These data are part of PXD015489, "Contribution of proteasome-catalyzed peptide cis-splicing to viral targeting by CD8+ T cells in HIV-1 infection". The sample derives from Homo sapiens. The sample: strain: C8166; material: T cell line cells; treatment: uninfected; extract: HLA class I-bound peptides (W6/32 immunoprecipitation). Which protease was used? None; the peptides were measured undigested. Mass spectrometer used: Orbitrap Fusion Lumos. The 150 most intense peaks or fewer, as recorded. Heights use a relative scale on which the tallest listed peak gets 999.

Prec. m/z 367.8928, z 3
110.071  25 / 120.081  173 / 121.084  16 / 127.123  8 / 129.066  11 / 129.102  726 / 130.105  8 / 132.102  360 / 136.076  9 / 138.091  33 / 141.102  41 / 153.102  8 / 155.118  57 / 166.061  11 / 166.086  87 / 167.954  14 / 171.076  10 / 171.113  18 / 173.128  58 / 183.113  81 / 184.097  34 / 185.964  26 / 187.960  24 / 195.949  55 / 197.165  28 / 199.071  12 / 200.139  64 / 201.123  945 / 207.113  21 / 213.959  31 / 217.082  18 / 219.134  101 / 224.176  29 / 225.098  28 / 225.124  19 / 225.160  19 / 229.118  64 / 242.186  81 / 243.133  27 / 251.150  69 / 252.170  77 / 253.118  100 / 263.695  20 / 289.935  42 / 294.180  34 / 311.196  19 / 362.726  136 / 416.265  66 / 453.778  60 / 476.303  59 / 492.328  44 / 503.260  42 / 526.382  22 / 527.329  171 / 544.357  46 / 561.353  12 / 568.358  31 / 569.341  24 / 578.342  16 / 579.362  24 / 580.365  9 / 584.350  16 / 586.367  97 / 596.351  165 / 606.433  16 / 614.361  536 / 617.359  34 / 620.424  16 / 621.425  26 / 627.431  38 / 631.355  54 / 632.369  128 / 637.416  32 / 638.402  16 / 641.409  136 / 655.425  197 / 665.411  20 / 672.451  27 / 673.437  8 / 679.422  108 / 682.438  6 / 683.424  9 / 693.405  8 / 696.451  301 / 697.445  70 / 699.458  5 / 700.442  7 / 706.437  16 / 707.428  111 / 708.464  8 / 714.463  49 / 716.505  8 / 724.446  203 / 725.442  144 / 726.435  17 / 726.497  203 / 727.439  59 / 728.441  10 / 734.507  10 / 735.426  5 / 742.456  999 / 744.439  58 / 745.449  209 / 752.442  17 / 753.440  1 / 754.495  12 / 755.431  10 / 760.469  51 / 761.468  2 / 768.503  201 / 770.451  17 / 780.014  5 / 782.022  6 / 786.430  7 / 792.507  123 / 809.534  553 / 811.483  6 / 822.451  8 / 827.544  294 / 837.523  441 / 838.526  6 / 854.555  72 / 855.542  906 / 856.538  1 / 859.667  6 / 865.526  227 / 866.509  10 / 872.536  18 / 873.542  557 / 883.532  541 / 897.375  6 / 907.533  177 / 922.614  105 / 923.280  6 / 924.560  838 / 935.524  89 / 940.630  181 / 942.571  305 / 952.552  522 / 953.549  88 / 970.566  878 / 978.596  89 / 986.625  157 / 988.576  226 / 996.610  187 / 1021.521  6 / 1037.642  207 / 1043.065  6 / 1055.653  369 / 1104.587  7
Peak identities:
  132.102 y1
  219.134 y2
  617.359 y5
  745.449 y6
  873.542 y7
  986.625 y8
  229.118 b2
  641.409 b5
  754.495 b6
  883.532 b7
  970.566 b8
  727.439 y6-H2O
  855.542 y7-H2O
  865.526 b7-H2O
  866.509 b7-NH3
  952.552 b8-H2O
  201.123 a2
  726.497 a6
  942.571 a8
  526.382 internal-LKKR
  527.329 internal-KRIE
  728.441 y6-H2O iso1
  953.549 b8-H2O iso1
Peptide: DLKKRIESL (very strong)
Mods: none
Chemical formula: C48H88N14O15
Monoisotopic mass: 1100.6554 Da
Error: +1.1 ppm
Share of listed intensity explained: 38%
Precursor neutral mass: 1100.657 Da